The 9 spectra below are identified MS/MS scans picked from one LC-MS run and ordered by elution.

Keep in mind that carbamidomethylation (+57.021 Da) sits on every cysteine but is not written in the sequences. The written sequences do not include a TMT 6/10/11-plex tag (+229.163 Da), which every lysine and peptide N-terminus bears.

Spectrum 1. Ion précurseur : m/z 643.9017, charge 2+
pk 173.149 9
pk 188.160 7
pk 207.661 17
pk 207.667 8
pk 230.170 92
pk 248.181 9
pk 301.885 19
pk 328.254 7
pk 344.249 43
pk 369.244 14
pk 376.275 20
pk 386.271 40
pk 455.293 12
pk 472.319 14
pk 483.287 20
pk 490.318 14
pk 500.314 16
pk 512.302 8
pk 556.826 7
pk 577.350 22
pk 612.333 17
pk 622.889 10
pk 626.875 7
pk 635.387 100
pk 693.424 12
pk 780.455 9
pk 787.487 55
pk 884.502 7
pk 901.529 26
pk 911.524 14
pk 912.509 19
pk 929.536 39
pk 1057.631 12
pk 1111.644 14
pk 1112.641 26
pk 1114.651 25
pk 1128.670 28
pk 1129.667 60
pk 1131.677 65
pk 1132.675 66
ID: RNPLSNK
Match confidence: firm, 99%
PTMs: only the fixed ones; Precursor mass error: +1.3 ppm; Protein: Dehydrogenase/reductase SDR family member 4 (Dhrs4, Q99LB2)
Annotation: 376.275 = y(1), 490.318 = y(2), 577.350 = y(3), 787.487 = y(5), 901.529 = y(6), 386.271 = b(1), 500.314 = b(2), 911.524 = b(6), 884.502 = y(6)-NH3, 483.287 = b(2)-NH3, 693.424 = b(4)-NH3, 780.455 = b(5)-NH3, 472.319 = a(2), 635.387 = precursor-NH3 2+, 230.170 = whole tag

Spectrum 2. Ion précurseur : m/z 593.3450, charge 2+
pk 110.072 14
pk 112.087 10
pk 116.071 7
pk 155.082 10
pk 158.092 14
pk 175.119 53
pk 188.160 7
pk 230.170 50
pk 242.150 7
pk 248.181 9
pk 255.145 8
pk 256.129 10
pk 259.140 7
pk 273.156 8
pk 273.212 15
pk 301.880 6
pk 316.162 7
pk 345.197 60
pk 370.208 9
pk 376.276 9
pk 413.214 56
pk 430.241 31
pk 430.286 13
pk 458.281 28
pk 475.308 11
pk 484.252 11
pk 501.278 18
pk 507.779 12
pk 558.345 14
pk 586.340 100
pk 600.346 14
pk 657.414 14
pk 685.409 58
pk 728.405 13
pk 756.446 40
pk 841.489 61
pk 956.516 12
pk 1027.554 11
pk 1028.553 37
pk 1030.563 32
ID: DLQVAPGTR
Match confidence: firm, 99%
PTMs: only the fixed ones; Precursor mass error: +3.2 ppm; Protein: Obscurin (Obscn, A2AAJ9)
Annotation: 175.119 = y(1), 430.241 = y(4), 501.278 = y(5), 600.346 = y(6), 728.405 = y(7), 841.489 = y(8), 345.197 = b(1), 458.281 = b(2), 586.340 = b(3), 685.409 = b(4), 756.446 = b(5), 158.092 = y(1)-NH3, 259.140 = y(2)-NH3, 316.162 = y(3)-NH3, 413.214 = y(4)-NH3, 484.252 = y(5)-NH3, 430.286 = a(2), 558.345 = a(3), 657.414 = a(4), 155.082 = internal PG, 242.150 = internal LQ, 256.129 = internal PGT, 112.087 = imm R-NH3, 230.170 = whole tag

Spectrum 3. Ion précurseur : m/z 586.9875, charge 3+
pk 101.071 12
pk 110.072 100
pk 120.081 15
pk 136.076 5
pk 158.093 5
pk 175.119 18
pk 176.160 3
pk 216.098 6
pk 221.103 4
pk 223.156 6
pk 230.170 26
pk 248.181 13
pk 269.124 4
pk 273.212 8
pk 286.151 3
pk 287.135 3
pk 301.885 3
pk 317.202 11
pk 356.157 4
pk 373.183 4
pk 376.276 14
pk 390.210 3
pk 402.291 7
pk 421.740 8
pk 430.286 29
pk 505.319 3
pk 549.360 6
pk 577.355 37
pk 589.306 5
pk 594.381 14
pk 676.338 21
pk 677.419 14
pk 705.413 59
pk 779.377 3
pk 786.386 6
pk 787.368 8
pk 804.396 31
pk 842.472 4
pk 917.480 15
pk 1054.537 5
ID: SIFQHIQSAQSQR
Match confidence: firm, 99%
PTMs: only the fixed ones; Precursor mass error: +1.8 ppm; Protein: Thyroid hormone receptor-associated protein 3 (Thrap3, Q569Z6)
Annotation: 175.119 = y(1), 390.210 = y(3), 589.306 = y(5), 676.338 = y(6), 804.396 = y(7), 917.480 = y(8), 1054.537 = y(9), 317.202 = b(1), 430.286 = b(2), 577.355 = b(3), 705.413 = b(4), 842.472 = b(5), 421.740 = b(5) 2+, 158.093 = y(1)-NH3, 286.151 = y(2)-NH3, 373.183 = y(3)-NH3, 786.386 = y(7)-H2O, 787.368 = y(7)-NH3, 402.291 = a(2), 549.360 = a(3), 677.419 = a(4), 216.098 = internal QS, 269.124 = internal QSA-H2O, 287.135 = internal QSA, 101.071 = imm Q, 110.072 = imm H, 120.081 = imm F, 230.170 = whole tag

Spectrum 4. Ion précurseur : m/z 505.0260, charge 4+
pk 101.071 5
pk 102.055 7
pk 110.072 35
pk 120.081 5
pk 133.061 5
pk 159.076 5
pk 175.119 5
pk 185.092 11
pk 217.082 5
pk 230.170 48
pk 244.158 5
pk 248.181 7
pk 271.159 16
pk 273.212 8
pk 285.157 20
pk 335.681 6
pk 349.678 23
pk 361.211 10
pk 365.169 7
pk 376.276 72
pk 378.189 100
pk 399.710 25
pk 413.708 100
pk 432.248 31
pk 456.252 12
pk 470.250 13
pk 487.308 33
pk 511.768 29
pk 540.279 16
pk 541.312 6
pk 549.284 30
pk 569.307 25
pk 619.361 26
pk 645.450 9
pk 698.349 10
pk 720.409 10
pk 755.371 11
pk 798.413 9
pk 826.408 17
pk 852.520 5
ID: MAHEGALTGVTTDQK
Match confidence: firm, 99%
PTMs: only the fixed ones; Precursor mass error: +1.6 ppm; Protein: Titin (Ttn, A2ASS6)
Annotation: 376.276 = y(1), 619.361 = y(3), 720.409 = y(4), 361.211 = b(1), 432.248 = b(2), 569.307 = b(3), 285.157 = b(3) 2+, 698.349 = b(4), 349.678 = b(4) 2+, 755.371 = b(5), 378.189 = b(5) 2+, 826.408 = b(6), 413.708 = b(6) 2+, 470.250 = b(7) 2+, 549.284 = b(9) 2+, 487.308 = y(2)-NH3, 244.158 = y(2)-NH3 2+, 511.768 = b(8)-H2O 2+, 540.279 = b(9)-H2O 2+, 541.312 = a(3), 798.413 = a(6), 159.076 = internal TG, 217.082 = internal TD, 101.071 = imm Q, 102.055 = imm E, 110.072 = imm H, 230.170 = whole tag

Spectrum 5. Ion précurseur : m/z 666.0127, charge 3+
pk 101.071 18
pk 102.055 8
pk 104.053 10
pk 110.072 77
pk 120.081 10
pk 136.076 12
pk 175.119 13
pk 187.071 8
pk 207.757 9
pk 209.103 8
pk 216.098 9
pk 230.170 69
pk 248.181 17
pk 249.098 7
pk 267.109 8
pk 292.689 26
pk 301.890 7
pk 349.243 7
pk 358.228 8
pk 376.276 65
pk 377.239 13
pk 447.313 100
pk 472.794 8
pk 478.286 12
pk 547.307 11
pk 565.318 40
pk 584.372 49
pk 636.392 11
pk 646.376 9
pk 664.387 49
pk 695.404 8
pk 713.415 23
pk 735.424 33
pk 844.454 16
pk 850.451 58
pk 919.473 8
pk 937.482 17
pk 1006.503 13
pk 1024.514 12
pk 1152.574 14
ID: FTSVADSSQMEHAK
Match confidence: firm, 99%
PTMs: only the fixed ones; Precursor mass error: +1.3 ppm; Protein: Nebulin-related-anchoring protein (Nrap, Q80XB4)
Annotation: 376.276 = y(1), 447.313 = y(2), 584.372 = y(3), 292.689 = y(3) 2+, 713.415 = y(4), 844.454 = y(5), 377.239 = b(1), 478.286 = b(2), 565.318 = b(3), 664.387 = b(4), 735.424 = b(5), 850.451 = b(6), 937.482 = b(7), 1024.514 = b(8), 1152.574 = b(9), 695.404 = y(4)-H2O, 547.307 = b(3)-H2O, 646.376 = b(4)-H2O, 919.473 = b(7)-H2O, 1006.503 = b(8)-H2O, 349.243 = a(1), 636.392 = a(4), 187.071 = internal AD, 209.103 = internal HA, 216.098 = internal SQ, 249.098 = internal EH-H2O, 267.109 = internal EH, 101.071 = imm Q, 102.055 = imm E, 104.053 = imm M, 110.072 = imm H, 120.081 = imm F, 230.170 = whole tag

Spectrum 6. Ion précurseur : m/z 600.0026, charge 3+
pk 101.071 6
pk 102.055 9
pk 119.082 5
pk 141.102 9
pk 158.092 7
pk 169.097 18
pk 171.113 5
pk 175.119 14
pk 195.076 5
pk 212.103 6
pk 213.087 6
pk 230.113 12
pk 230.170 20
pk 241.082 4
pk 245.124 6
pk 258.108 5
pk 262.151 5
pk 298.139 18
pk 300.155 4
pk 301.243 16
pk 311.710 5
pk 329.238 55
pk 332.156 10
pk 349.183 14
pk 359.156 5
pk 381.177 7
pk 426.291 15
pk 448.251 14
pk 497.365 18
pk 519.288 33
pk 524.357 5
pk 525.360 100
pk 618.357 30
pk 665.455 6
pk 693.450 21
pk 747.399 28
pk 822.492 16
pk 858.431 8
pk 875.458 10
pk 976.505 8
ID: VPVPAETQEVAVSSR
Match confidence: firm, 99%
PTMs: only the fixed ones; Precursor mass error: +1.4 ppm; Protein: Nascent polypeptide-associated complex subunit alpha, muscle-specific form (Naca, P70670)
Annotation: 175.119 = y(1), 262.151 = y(2), 349.183 = y(3), 448.251 = y(4), 519.288 = y(5), 618.357 = y(6), 747.399 = y(7), 875.458 = y(8), 976.505 = y(9), 329.238 = b(1), 426.291 = b(2), 525.360 = b(3), 693.450 = b(5), 822.492 = b(6), 158.092 = y(1)-NH3, 245.124 = y(2)-NH3, 332.156 = y(3)-NH3, 858.431 = y(8)-NH3, 301.243 = a(1), 497.365 = a(3), 665.455 = a(5), 141.102 = internal PA-CO, 169.097 = internal PA, 171.113 = internal VA, 212.103 = internal TQ-H2O, 230.113 = internal TQ, 258.108 = internal QE, 298.139 = internal PAE, 300.155 = internal EVA, 359.156 = internal ETQ, 101.071 = imm Q, 102.055 = imm E, 230.170 = whole tag

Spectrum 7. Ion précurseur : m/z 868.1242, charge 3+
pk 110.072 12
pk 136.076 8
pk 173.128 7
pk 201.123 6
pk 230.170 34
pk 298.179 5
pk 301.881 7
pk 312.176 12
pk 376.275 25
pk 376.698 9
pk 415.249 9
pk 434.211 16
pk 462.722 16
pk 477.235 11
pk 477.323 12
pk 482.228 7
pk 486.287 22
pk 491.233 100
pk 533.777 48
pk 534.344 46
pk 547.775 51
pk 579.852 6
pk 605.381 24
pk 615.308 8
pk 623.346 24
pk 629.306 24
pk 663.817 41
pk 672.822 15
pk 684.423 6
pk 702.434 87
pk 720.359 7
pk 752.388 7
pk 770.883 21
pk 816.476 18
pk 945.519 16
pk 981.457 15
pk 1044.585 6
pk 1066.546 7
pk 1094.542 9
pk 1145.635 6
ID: NAAHEDGGIYSLTVENPAGTK
Match confidence: firm, 99%
PTMs: only the fixed ones; Precursor mass error: +2.6 ppm; Protein: Titin (Ttn, A2ASS6)
Annotation: 376.275 = y(1), 477.323 = y(2), 534.344 = y(3), 605.381 = y(4), 702.434 = y(5), 816.476 = y(6), 945.519 = y(7), 1044.585 = y(8), 1145.635 = y(9), 415.249 = b(2), 486.287 = b(3), 623.346 = b(4), 312.176 = b(4) 2+, 752.388 = b(5), 376.698 = b(5) 2+, 434.211 = b(6) 2+, 462.722 = b(7) 2+, 981.457 = b(8), 491.233 = b(8) 2+, 1094.542 = b(9), 547.775 = b(9) 2+, 629.306 = b(10) 2+, 672.822 = b(11) 2+, 684.423 = y(5)-H2O, 482.228 = b(8)-H2O 2+, 663.817 = b(11)-H2O 2+, 720.359 = b(12)-H2O 2+, 770.883 = b(13)-H2O 2+, 1066.546 = a(9), 173.128 = internal SL-CO, 201.123 = internal SL, 110.072 = imm H, 136.076 = imm Y, 230.170 = whole tag

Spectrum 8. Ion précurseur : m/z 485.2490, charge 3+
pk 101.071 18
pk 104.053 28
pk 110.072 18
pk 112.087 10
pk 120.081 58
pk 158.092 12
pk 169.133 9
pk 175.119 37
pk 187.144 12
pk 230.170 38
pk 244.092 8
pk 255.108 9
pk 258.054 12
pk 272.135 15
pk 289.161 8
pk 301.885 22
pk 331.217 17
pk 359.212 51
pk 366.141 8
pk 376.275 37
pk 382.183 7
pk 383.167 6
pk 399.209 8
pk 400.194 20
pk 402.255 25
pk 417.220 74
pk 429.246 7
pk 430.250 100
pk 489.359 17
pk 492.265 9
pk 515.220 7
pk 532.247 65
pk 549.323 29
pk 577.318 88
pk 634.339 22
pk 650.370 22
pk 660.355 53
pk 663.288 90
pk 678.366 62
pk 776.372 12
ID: EAFTIMDQNR
Match confidence: firm, 99%
PTMs: only the fixed ones; Precursor mass error: +1.2 ppm
Annotation: 175.119 = y(1), 289.161 = y(2), 417.220 = y(3), 532.247 = y(4), 663.288 = y(5), 776.372 = y(6), 359.212 = b(1), 430.250 = b(2), 577.318 = b(3), 678.366 = b(4), 158.092 = y(1)-NH3, 272.135 = y(2)-NH3, 399.209 = y(3)-H2O, 400.194 = y(3)-NH3, 515.220 = y(4)-NH3, 660.355 = b(4)-H2O, 331.217 = a(1), 402.255 = a(2), 549.323 = a(3), 650.370 = a(4), 244.092 = internal DQ, 101.071 = imm Q, 104.053 = imm M, 112.087 = imm R-NH3, 120.081 = imm F, 230.170 = whole tag

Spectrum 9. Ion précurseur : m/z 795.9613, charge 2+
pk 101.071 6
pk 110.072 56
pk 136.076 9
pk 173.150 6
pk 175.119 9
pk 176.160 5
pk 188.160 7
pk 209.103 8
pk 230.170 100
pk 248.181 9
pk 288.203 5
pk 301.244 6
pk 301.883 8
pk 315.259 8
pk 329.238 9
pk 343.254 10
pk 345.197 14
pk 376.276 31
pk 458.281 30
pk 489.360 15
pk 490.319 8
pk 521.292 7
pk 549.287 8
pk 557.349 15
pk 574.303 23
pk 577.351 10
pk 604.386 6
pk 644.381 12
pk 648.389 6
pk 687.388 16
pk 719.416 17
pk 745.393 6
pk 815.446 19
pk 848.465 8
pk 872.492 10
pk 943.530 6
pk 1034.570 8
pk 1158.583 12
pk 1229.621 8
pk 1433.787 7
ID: IDVSVEAASGGK
Match confidence: firm, 99%
PTMs: only the fixed ones; Precursor mass error: +3.2 ppm; Protein: Dihydrolipoyl dehydrogenase, mitochondrial (Dld, O08749)
Annotation: 376.276 = y(1), 490.319 = y(3), 577.351 = y(4), 648.389 = y(5), 848.465 = y(7), 1034.570 = y(9), 343.254 = b(1), 458.281 = b(2), 557.349 = b(3), 644.381 = b(4), 872.492 = b(6), 943.530 = b(7), 315.259 = a(1), 230.170 = whole tag

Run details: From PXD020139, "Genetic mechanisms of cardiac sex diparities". This sample is of Mus musculus origin. The sample: material: heart; mixed conditions: sexes and strains or genotypes in one TMT set; fraction: 3. The protease used was trypsin. Run on Q Exactive HF, fragmented with HCD.